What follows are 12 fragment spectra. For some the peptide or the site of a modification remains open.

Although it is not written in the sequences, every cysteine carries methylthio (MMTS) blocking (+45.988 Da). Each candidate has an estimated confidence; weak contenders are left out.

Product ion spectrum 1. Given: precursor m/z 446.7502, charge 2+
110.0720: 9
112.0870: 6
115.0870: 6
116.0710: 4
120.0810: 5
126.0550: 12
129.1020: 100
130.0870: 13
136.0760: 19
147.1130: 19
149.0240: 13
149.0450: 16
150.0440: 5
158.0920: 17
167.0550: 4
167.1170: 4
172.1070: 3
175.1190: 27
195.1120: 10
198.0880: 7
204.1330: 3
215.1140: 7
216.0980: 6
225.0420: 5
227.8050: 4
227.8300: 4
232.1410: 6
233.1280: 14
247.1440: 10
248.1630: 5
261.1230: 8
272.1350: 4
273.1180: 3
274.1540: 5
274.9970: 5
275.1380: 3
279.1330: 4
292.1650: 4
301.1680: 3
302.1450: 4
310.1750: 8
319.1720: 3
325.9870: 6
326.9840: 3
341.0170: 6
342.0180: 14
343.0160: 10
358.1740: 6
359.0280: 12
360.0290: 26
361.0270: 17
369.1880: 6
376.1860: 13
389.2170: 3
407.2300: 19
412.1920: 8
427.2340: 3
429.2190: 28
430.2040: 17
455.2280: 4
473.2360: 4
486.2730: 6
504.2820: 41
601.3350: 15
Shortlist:
* KYPPPYK (confident, 99%)
Mods: none
Bonds covered: 5 of 6
Labelled peaks: y1 at 147.11, y2 at 310.18, y3 at 407.23, y4 at 504.28, y5 at 601.34, y5^2+ at 301.17, b2 at 292.17, b3 at 389.22, b4 at 486.27, y1-H2O at 129.10, y1-NH3 at 130.09, b2-H2O at 274.15, b2-NH3 at 275.14, internal YPP at 358.17, internal YPPP at 455.23, Y immonium at 136.08

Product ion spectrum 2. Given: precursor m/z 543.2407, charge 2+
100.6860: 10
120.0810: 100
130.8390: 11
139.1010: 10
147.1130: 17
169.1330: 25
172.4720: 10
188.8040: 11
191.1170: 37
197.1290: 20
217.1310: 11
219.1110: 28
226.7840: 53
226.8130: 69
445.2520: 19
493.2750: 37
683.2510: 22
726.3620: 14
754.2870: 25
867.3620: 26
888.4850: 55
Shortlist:
* FALACNASDK (fairly confident, 90%)
Mods: only the fixed ones
Bonds covered: 4 of 9
Labelled peaks: y1 at 147.11, y6 at 683.25, y7 at 754.29, y8 at 867.36, b2 at 219.11, a2 at 191.12, F immonium at 120.08

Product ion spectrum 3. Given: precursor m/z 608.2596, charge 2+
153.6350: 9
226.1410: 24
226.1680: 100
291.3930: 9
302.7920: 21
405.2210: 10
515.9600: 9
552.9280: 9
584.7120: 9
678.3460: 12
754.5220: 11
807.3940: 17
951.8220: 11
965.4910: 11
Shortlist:
* CTSAEEFVQR (tentative, 60%)
Labelled peaks: y5 at 678.35, y6 at 807.39

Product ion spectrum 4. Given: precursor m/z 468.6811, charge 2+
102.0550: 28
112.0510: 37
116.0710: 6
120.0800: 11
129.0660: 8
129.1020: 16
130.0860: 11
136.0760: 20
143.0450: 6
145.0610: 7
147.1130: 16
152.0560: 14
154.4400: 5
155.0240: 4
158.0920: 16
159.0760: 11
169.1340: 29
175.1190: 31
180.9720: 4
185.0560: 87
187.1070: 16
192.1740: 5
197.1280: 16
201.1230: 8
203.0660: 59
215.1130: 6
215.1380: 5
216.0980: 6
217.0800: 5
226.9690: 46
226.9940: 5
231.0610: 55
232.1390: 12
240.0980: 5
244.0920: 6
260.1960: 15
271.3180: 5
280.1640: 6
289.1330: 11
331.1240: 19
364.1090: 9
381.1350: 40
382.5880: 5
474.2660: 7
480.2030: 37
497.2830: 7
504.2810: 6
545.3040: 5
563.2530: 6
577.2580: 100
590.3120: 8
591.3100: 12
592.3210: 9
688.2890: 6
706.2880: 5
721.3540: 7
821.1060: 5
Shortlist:
* DDEPVCGR (fairly confident, 90%)
Mods: only the fixed ones
Bonds covered: 6 of 7
Labelled peaks: y1 at 175.12, y2 at 232.14, y3 at 381.14, y4 at 480.20, y5 at 577.26, y5^2+ at 289.13, y6 at 706.29, b2 at 231.06, y1-NH3 at 158.09, y2-NH3 at 215.11, y3-NH3 at 364.11, y6-H2O at 688.29, a2 at 203.07, internal PV-CO at 169.13, internal PV at 197.13, E immonium at 102.06

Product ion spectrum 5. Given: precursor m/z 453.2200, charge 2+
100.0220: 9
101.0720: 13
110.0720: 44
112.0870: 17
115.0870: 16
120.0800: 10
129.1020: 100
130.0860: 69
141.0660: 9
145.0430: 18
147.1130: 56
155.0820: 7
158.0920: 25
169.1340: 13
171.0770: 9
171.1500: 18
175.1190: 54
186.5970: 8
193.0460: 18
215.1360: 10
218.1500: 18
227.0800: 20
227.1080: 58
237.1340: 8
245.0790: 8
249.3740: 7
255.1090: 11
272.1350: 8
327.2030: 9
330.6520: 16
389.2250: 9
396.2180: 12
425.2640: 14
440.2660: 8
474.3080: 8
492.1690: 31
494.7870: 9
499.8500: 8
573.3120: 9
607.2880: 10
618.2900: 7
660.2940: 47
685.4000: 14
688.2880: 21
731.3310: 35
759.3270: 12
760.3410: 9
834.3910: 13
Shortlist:
* ACDRPVAK (confident, 98%)
Mods: only the fixed ones
Bonds covered: 5 of 7
Labelled peaks: y1 at 147.11, y2 at 218.15, y6 at 685.40, y7 at 834.39, b4 at 492.17, b6 at 688.29, b7 at 759.33, y1-H2O at 129.10, y1-NH3 at 130.09, a2 at 193.05, a6 at 660.29, a7 at 731.33, R-NH3 immonium at 112.09

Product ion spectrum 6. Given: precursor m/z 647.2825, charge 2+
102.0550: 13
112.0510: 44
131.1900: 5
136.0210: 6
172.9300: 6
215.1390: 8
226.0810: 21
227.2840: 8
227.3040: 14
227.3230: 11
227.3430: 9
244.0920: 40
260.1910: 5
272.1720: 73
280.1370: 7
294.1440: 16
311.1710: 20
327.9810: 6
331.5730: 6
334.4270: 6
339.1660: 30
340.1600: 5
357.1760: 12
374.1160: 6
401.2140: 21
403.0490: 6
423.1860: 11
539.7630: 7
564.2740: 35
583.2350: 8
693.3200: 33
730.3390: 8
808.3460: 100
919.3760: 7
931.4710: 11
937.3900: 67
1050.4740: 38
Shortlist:
* ENLEDEYEPR (confident, 99%)
Mods: none
Bonds covered: 7 of 9
Labelled peaks: y2 at 272.17, y3 at 401.21, y4 at 564.27, y5 at 693.32, y6 at 808.35, y7 at 937.39, y8 at 1050.47, b2 at 244.09, b3 at 357.18, y7-H2O at 919.38, b2-H2O at 226.08, b3-H2O at 339.17, b5-H2O at 583.24, a1 at 102.06, internal EDE at 374.12

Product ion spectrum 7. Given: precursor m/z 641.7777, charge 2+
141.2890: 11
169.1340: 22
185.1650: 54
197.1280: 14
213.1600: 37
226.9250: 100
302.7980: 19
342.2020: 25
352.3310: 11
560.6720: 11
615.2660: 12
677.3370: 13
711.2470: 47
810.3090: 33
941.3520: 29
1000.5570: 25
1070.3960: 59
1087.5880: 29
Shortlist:
* VLEMVEECER (fairly confident, 90%)
Mods: only the fixed ones
Bonds covered: 4 of 9
Labelled peaks: y5 at 711.25, y6 at 810.31, y7 at 941.35, y8 at 1070.40, b2 at 213.16, b3 at 342.20, a2 at 185.17

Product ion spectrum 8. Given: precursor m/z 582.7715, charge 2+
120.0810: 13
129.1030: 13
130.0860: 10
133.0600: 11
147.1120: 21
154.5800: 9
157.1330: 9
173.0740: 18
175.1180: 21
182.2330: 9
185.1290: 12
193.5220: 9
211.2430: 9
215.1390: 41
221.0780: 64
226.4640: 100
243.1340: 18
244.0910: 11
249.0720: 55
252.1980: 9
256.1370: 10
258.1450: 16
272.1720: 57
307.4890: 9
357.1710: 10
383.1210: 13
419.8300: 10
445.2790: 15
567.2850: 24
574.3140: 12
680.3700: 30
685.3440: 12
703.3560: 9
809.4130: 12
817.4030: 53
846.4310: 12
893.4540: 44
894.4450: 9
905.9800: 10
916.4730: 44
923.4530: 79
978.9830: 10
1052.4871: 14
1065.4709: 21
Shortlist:
* VCVNEEGIQK (confident, 99%)
Mods: only the fixed ones
Bonds covered: 7 of 9
Labelled peaks: y1 at 147.11, y4 at 445.28, y5 at 574.31, y6 at 703.36, y7 at 817.40, y8 at 916.47, y9 at 1065.47, b2 at 249.07, y1-H2O at 129.10, y1-NH3 at 130.09, y2-NH3 at 258.15, y6-H2O at 685.34, a2 at 221.08

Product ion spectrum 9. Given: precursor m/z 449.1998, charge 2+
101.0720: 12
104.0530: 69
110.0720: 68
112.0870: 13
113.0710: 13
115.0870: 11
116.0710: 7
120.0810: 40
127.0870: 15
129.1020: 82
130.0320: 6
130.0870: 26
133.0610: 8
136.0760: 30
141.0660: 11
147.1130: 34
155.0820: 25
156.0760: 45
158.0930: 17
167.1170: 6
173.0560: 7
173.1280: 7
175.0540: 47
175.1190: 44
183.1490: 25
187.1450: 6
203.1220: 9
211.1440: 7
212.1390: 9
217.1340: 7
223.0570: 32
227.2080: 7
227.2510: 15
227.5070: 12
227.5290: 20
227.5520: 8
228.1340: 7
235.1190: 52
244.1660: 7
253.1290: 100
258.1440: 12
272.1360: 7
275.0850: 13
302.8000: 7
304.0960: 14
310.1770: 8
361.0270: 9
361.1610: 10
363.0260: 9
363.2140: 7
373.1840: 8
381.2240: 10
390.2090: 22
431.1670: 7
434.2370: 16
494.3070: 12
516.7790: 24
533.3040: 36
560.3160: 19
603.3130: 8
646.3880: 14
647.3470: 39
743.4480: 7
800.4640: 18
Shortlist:
* TCSGLTNR (fairly confident, 90%)
Mods: only the fixed ones
Bonds covered: 4 of 7
Labelled peaks: y1 at 175.12, y3 at 390.21, y5 at 560.32, y6 at 647.35, y1-NH3 at 158.09, y2-NH3 at 272.14, y3-NH3 at 373.18, a2 at 223.06, R-NH3 immonium at 112.09

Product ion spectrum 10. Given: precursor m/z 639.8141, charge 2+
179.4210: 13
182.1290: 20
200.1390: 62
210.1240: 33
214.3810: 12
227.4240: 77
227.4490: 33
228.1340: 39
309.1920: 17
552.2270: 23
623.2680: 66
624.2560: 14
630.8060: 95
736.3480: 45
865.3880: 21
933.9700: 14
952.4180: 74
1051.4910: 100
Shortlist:
* QVVSELAECVR (confident, 99%)
Mods: only the fixed ones
Bonds covered: 6 of 10
Labelled peaks: y4 at 552.23, y5 at 623.27, y6 at 736.35, y7 at 865.39, y8 at 952.42, y9 at 1051.49, b2 at 228.13, b2-H2O at 210.12, b3-H2O at 309.19, a2 at 200.14, prec-H2O^2+ at 630.81

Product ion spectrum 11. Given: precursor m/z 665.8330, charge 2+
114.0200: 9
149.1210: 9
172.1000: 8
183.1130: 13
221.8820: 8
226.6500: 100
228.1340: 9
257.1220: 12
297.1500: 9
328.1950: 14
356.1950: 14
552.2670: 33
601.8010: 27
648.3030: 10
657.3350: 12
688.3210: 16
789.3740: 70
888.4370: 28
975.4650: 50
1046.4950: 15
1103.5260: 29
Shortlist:
* GAVGASVTSSTHEK (confident, 99%)
Mods: none
Bonds covered: 7 of 13
Labelled peaks: y6 at 688.32, y7 at 789.37, y8 at 888.44, y9 at 975.47, y10 at 1046.50, y11 at 1103.53, y11^2+ at 552.27, y12^2+ at 601.80, b3 at 228.13, b5 at 356.20, a5 at 328.20

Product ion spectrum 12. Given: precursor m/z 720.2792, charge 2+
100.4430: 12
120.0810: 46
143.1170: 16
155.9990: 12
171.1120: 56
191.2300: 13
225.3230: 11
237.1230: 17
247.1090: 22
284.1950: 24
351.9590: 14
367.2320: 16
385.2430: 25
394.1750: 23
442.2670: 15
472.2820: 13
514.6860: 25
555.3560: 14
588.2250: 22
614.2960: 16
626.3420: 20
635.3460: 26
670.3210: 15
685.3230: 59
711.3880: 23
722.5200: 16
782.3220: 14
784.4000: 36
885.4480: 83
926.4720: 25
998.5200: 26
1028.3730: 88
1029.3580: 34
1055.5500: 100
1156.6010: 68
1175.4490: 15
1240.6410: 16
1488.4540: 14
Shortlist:
* YTFPCPYCPEK (fairly confident, 90%)
Mods: only the fixed ones
Bonds covered: 3 of 10
Labelled peaks: y6 at 782.32, y8 at 1028.37, y8^2+ at 514.69, y9 at 1175.45, y9^2+ at 588.23, b2-H2O at 247.11, b3-H2O at 394.18, a2 at 237.12, F immonium at 120.08

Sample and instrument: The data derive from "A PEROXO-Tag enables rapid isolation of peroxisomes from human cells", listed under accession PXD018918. The sample comes from Homo sapiens. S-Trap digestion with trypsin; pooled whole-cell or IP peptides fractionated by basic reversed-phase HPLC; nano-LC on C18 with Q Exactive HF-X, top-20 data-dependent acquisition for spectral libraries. Protein cleavage by trypsin. Data acquired on Q Exactive HF-X.